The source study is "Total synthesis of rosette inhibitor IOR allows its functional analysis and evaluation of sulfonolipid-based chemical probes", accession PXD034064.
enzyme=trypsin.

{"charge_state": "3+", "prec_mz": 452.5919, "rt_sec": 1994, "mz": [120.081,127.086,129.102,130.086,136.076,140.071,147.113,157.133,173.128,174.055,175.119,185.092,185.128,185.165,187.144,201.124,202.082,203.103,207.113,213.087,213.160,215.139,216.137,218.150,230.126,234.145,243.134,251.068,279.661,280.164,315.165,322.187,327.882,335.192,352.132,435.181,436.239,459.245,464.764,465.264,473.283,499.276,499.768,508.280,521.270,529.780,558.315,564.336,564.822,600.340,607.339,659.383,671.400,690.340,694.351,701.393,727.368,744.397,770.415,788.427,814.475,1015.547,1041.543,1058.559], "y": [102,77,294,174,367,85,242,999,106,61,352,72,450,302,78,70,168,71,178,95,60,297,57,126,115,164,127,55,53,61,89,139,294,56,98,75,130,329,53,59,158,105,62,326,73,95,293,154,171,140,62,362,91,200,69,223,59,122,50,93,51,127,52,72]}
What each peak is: no ion series assigned
What it could be: none found